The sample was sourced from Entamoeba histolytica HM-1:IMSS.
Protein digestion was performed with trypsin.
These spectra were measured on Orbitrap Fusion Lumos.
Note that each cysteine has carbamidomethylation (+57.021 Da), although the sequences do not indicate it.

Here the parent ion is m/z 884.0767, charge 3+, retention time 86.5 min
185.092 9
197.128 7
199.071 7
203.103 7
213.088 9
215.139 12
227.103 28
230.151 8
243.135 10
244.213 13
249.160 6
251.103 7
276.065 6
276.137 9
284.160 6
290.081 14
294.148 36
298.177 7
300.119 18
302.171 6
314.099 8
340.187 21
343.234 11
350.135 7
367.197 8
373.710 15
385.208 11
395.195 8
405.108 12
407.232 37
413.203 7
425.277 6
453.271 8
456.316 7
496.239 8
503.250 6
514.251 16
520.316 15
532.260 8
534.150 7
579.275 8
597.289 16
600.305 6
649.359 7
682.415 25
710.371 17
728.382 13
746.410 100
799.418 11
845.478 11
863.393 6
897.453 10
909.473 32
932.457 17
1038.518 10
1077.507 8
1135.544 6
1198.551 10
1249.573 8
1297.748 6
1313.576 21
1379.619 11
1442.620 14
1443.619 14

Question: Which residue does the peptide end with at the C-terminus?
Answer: Lysine, written K.

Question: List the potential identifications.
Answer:
#1 ETSLTTLADYIEDCEYPEIIM(+15.99)K, very high, 99%

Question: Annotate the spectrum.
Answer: int. LT-H2O at 197.128, a2 at 203.103, b2-H2O at 213.088, int. LT at 215.139, int. PE at 227.103, y2-CH4SO at 230.151, int. IE at 243.135, int. DC at 276.065, y2-H2O at 276.137, int. TSL-H2O at 284.160, int. CE at 290.081, y2 at 294.148, b3-H2O at 300.119, int. TSL at 302.171, int. PEI at 340.187, y3-CH4SO at 343.234, int. ADY at 350.135, y6^2+ at 373.710, int. EDC at 405.108, y3 at 407.232, b4-H2O at 413.203, int. PEII at 453.271, y4-CH4SO at 456.316, int. YPEI at 503.250, b5-H2O at 514.251, y4 at 520.316, b5 at 532.260, int. EDCE at 534.150, int. PEIIM(+15.99) at 600.305, y5 at 649.359, y6-CH4SO at 682.415, b7-H2O at 728.382, y6 at 746.410, b8-H2O at 799.418, y7-CH4SO at 845.478, y7 at 909.473, b9 at 932.457, y8 at 1038.518, b10-H2O at 1077.507, y9 at 1198.551, y10-CH4SO at 1249.573, y10 at 1313.576, y11 at 1442.620, y11 M+1 at 1443.619

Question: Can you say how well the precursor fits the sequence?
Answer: The expected m/z is 884.0765, making the error +0.2 ppm.